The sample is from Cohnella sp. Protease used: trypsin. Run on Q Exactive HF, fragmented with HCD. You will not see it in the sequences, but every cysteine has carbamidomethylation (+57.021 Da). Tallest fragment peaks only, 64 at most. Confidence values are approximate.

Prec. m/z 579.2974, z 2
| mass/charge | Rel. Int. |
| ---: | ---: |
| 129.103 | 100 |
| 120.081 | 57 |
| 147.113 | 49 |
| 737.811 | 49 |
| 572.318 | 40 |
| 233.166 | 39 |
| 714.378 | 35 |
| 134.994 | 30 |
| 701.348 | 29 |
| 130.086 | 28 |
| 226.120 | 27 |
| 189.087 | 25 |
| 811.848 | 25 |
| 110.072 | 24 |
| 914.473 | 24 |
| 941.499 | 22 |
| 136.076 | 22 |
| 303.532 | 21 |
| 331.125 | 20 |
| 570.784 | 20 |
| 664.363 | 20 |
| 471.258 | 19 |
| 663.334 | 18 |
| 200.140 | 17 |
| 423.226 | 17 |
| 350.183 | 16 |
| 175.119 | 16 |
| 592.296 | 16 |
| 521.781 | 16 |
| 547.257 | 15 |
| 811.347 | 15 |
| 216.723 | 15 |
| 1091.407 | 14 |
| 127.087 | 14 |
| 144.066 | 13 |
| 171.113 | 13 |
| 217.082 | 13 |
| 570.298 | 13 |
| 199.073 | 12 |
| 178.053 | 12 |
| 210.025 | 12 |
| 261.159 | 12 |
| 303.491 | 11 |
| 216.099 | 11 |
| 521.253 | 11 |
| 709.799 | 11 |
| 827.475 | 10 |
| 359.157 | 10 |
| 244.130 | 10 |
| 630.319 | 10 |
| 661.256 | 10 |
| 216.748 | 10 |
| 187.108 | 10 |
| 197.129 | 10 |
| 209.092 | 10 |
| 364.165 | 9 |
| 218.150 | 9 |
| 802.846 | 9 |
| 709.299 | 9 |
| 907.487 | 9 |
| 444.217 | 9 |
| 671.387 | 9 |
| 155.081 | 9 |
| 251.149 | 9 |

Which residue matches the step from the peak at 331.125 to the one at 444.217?
Gap of 113.092 observed, consistent with residue mass 113.084 for leucine or isoleucine (L/I).

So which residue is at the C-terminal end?
K, that is, lysine.

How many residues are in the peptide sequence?
Residues: 9.

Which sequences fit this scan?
{"DTNIYKFEK": "99%"}

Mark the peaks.
mz,ion
120.081,imm(F)
129.103,y1-H2O
130.086,y1-NH3
136.076,imm(Y)
147.113,y1
189.087,a2
199.073,b2-H2O
217.082,b2
331.125,b3
423.226,y3
444.217,b4
471.258,y7^2+
521.781,y8^2+
570.298,p-H2O^2+
570.784,p-NH3^2+
714.378,y5
827.475,y6
941.499,y7

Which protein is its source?
Aminotransferase (DFP98_10318, A0A3D9KIN1, Cohnella phaseoli), residues 27 to 35; number of other genes with the same peptide: 1.

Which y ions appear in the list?
y1, y3, y5, y6, y7 and y8.

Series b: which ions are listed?
b2, b3 and b4.

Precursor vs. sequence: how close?
From the calculated m/z, 579.2955, an error of +3.3 ppm follows.